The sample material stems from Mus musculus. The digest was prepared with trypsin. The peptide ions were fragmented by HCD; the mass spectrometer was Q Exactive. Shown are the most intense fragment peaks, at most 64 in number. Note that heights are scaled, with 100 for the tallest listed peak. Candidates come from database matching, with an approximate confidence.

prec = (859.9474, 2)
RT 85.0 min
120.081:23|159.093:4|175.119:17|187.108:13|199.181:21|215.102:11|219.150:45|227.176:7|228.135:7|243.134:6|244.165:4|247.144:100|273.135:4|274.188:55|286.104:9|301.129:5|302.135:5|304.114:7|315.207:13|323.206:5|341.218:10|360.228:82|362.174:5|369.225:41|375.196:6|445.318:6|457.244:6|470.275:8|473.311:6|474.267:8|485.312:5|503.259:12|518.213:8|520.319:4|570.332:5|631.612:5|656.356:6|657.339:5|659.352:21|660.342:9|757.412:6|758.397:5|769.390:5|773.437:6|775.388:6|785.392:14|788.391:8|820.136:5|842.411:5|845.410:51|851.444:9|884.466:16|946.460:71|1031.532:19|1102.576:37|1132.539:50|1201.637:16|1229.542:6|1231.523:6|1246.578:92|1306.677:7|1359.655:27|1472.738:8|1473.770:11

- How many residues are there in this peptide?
  15 residues.

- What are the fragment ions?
  F immonium 120.081
W immonium 159.093
y1 175.119
int(LI-28) 199.181
a2 219.150
int(LI) 227.176
int(IN) 228.135
b2 247.144
int(NW-28) 273.135
y2 274.188
int(NW) 301.129
int(LIN) 341.218
b3 360.228
a4 445.318
b4 473.311
y4 503.259
b5-17 570.332
y6 659.352
b6 773.437
y7 788.391
y8 845.410
parent-17^2 851.444
y9 946.460
y10 1132.539
y11-17 1229.542
y11 1246.578
y12 1359.655
y13 1472.738

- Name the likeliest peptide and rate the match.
  FVLINWTGEGVNDVR, 99%
Probably co-isolated: DVSDTVAFVEWTPPR, charge 2, m/z 859.93; its peaks: b2 215.102, b3 302.135, y3 369.225, y4 470.275, b5 518.213, y5 656.356, y6 785.392, y7 884.466, y8 1031.532, y9 1102.576, y10 1201.637